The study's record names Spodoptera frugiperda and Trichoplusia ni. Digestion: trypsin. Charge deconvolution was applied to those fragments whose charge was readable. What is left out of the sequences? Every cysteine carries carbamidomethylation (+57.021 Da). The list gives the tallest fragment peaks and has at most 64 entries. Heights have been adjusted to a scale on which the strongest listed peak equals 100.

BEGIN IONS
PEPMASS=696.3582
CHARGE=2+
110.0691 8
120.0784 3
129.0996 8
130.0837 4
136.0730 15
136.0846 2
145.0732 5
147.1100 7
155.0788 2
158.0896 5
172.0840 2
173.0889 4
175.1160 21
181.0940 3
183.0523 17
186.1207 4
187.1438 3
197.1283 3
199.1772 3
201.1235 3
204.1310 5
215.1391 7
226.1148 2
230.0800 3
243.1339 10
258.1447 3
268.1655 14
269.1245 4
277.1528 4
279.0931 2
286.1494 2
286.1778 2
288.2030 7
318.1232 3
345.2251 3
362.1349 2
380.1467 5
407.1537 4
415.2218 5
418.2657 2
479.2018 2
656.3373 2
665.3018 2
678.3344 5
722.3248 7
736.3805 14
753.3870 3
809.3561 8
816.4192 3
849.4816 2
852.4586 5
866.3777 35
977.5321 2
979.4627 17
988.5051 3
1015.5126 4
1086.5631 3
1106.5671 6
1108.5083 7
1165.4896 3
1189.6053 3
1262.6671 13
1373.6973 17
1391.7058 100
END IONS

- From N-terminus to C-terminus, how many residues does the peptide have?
  Peptide length = 11 residues.

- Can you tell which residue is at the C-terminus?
  R, arginine.

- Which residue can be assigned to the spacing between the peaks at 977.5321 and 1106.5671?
  The observed gap, 129.0350, agrees with the residue mass of glutamate (E), 129.0426.

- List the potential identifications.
  EREQLPVYAMR 99%

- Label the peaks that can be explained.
  y1 175.1160, y6 736.3805, y7 849.4816, y8 977.5321, y9 1106.5671, y10 1262.6671, b2 286.1494, b5 656.3373, b6 753.3870, b7 852.4586, b8 1015.5126, b9 1086.5631, y1-NH3 158.0896, b2-NH3 269.1245, prec 1391.7058, Imm-Y 136.0730

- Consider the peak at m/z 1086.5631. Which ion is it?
  The signal at m/z 1086.5631 is annotated b9: the first 9 residues (EREQLPVYA), charge 1+.